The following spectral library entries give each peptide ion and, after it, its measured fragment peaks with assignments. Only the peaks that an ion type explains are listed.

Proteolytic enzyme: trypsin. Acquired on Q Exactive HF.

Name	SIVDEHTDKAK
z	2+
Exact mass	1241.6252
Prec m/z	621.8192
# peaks
[129.102, 329] <y1-H2O>,[130.086, 111] <y1-NH3>,[147.113, 129] <y1>,
[173.128, 999] <a2>,[189.087, 32] <TD-CO internal>,[200.139, 34] <y2-H2O>,
[201.123, 394] <b2>,[215.102, 39] <VD internal>,[217.081, 91] <TD internal>,
[218.150, 94] <y2>,[221.103, 30] <HT-H2O internal>,[239.114, 42] <HT internal>,
[244.129, 24] <DK internal>,[249.097, 36] <EH-H2O internal>,[267.109, 54] <EH internal>,
[344.144, 29] <VDE internal>,[346.245, 67] <y3>,[354.139, 39] <HTD internal>,
[382.136, 44] <DEH internal>,[416.211, 42] <TDKA internal>,[461.274, 57] <y4>,
[472.227, 26] <y8²⁺>,[481.202, 29] <VDEH internal>,[483.180, 46] <DEHT internal>,
[512.756, 24] <y9-H2O²⁺>,[521.761, 39] <y9²⁺>,[562.320, 105] <y5>,
[681.366, 35] <y6-H2O>,[699.378, 106] <y6>,[810.414, 35] <y7-H2O>,
[828.417, 80] <y7>,[897.402, 24] <b8>,[925.440, 32] <y8-H2O>,
[943.444, 140] <y8>,[1024.496, 33] <y9-H2O>,[1042.513, 145] <y9>
$$$$
Certainty: firm, 99%

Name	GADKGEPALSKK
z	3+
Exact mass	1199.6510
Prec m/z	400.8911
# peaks
[129.066, 60] <b2>,[129.102, 999] <y1-H2O>,[130.086, 111] <y1-NH3>,
[147.113, 142] <y1>,[257.197, 42] <y2-H2O>,[275.208, 39] <y2>,
[362.241, 119] <y3>,[411.201, 42] <b5-H2O>,[475.323, 108] <y4>,
[546.363, 77] <y5>,[558.251, 191] <b6>,[643.413, 42] <y6>
$$$$
Certainty: firm, 99%

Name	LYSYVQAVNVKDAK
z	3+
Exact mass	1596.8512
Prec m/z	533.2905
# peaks
[129.102, 434] <y1-H2O>,[130.087, 84] <y1-NH3>,[136.076, 999] <immonium Y>,
[147.113, 95] <y1>,[200.139, 35] <y2-H2O>,[218.149, 125] <y2>,
[249.159, 237] <a2>,[277.156, 42] <b2>,[285.156, 55] <AVN internal>,
[299.171, 74] <VQA internal>,[313.187, 57] <VNV internal>,[333.178, 54] <y3>,
[384.226, 35] <AVNV internal>,[413.214, 30] <QAVN internal>,[461.270, 64] <y4>,
[674.382, 92] <y6>,[773.450, 56] <y7>,[844.486, 99] <y8>,
[955.515, 57] <y9-NH3>
$$$$
Certainty: firm, 99%